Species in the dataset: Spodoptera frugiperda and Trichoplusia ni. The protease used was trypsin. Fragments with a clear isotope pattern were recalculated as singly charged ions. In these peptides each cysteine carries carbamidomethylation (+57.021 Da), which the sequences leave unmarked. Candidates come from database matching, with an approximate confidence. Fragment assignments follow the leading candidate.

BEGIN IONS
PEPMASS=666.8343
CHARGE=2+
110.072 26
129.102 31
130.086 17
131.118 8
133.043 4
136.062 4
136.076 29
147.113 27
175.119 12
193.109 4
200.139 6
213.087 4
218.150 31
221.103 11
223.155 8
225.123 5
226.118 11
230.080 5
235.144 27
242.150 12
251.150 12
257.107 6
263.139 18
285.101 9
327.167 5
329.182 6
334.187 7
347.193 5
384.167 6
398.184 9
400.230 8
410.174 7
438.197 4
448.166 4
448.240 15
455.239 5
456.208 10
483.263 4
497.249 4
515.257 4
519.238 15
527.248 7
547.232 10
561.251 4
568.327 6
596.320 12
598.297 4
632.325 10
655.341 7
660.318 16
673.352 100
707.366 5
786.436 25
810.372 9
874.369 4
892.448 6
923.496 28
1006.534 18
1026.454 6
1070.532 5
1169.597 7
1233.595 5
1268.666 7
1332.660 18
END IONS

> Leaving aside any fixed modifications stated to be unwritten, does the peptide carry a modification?
Yes (oxidation on M3).

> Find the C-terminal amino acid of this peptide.
It is lysine (K).

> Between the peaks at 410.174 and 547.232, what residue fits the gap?
The gap equals 137.058 and corresponds to histidine (H), which has a residue mass of 137.059.

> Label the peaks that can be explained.
- 147.11: y1+
- 218.15: y2+
- 347.19: y3+
- 448.24: y4+
- 673.35: y6+
- 786.44: y7+
- 923.50: y8+
- 1070.53: y9+
- 1233.60: y10+
- 263.14: b2+
- 410.17: b3+
- 547.23: b4+
- 660.32: b5+
- 129.10: y1-H2O+
- 130.09: y1-NH3+
- 200.14: y2-H2O+
- 329.18: y3-H2O+
- 655.34: y6-H2O+
- 1006.53: y9-CH4SO+
- 1169.60: y10-CH4SO+
- 596.32: b5-CH4SO+
- 235.14: a2+
- 519.24: a4+
- 632.33: a5+
- 1332.66: prec+
- 223.16: internal HL-CO
- 226.12: internal PQ
- 251.15: internal HL
- 257.11: internal M[Oxidation]H-CO
- 285.10: internal M[Oxidation]H
- 327.17: internal PQT
- 398.18: internal M[Oxidation]HL
- 448.17: internal YM[Oxidation]H
- 456.21: internal PQTE
- 527.25: internal PQTEA
- 561.25: internal YM[Oxidation]HL
- 110.07: H immonium
- 136.08: Y immonium

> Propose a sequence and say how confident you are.
VYM[Oxidation]HLPQTEAK
Conf.: 0.99

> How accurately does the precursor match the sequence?
Calculated m/z: 666.8345; error: -0.2 ppm.

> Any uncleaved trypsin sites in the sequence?
None were missed.

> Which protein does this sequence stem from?
DNA-directed RNA polymerase subunit (LOC118270285, A0A2H1W8D6, Spodoptera frugiperda), residues 1298 to 1308; the same sequence is also encoded elsewhere (other genes: 1).